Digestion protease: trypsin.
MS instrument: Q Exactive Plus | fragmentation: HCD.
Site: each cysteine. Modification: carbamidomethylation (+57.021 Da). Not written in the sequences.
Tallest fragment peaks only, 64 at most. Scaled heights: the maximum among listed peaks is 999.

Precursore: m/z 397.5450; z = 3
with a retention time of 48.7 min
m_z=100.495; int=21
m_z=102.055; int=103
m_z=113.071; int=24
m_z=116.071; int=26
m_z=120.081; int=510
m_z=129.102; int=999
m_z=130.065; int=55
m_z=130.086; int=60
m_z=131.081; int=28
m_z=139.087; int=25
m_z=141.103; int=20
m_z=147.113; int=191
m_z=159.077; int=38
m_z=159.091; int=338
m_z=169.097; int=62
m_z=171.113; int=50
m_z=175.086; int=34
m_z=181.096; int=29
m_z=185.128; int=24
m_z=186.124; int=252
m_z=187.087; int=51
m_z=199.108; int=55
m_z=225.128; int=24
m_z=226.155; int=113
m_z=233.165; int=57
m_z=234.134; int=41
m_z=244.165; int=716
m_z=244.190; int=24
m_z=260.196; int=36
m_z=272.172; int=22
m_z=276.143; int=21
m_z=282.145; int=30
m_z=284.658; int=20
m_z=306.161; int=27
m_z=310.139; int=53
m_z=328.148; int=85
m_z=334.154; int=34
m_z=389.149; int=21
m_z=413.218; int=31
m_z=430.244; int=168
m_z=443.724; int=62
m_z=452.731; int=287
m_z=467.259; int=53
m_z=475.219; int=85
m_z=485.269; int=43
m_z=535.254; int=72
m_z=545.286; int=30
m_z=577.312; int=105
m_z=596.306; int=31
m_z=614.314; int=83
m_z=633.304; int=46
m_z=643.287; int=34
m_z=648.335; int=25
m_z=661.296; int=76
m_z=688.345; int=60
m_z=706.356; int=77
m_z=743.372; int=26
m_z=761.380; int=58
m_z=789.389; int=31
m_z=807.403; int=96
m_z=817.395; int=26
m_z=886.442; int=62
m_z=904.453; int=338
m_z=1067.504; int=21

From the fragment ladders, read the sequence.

The precursor sits at m/z 397.5450 with charge 3+, so the neutral mass is 1189.613 Da.

Reading the y ions from the C-terminus, with water plus a proton (19.018) as the start:
y1 147.113: +128.095 = K
y2 244.165: +97.052 = P
y3 430.244: +186.079 = W
y4 577.312: +147.068 = F
y5 706.356: +129.044 = E
y6 807.403: +101.047 = T
y7 904.453: +97.050 = P
The whole peptide (MH+) lies 286.17 above the last y ion, matching an open gap

Reading from the N-terminal end, the b series starts at a proton (1.007):
b2 159.077: +158.070 = perhaps A + S, or G + T (order unknown)
b 485.269: +326.192 = an open gap
b 614.314: +129.045 = E
b 761.380: +147.066 = F
MH+ - H2O - last b ion: 411.23 = an open gap

Given the precursor mass, the b ion at 159.077 and the y ion at 904.453 break bonds that are 128.10 apart: K

Putting the steps together: [gap 158.070]KPTEFWPK. This is not a full sequence.

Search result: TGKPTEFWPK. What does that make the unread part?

158.070: TG, 158.069 by calculation
Whole peptide: calculated 1189.613 Da, measured 1189.613.

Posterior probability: 99%
Fragment matches:
m/z 129.102: y(1)-H2O
m/z 244.165: y(2)
m/z 120.081: Imm-F
m/z 159.091: Imm-W
m/z 904.453: y(7)
m/z 452.731: y(7)++
m/z 186.124: int. GK
m/z 147.113: y(1)
m/z 430.244: y(3)
m/z 226.155: y(2)-H2O
m/z 577.312: y(4)
m/z 102.055: Imm-E
m/z 807.403: y(6)
m/z 475.219: int. PTEF
m/z 328.148: int. PTE
m/z 614.314: b(6)
m/z 706.356: y(5)
m/z 661.296: int. PTEFW
m/z 886.442: y(7)-H2O
m/z 443.724: y(7)-H2O++
m/z 130.086: y(1)-NH3
m/z 688.345: y(5)-H2O
m/z 761.380: b(7)
m/z 199.108: int. PT
m/z 310.139: int. PTE-H2O
m/z 467.259: b(5)-H2O
m/z 171.113: int. PT-CO
m/z 485.269: b(5)
m/z 234.134: b(5)-H2O++
m/z 159.077: b(2)
m/z 334.154: int. FW
m/z 413.218: y(3)-NH3
m/z 789.389: y(6)-H2O
m/z 596.306: b(6)-H2O
m/z 545.286: y(9)++
m/z 181.096: int. PT-H2O
m/z 131.081: a(2)
m/z 306.161: int. FW-CO
m/z 743.372: b(7)-H2O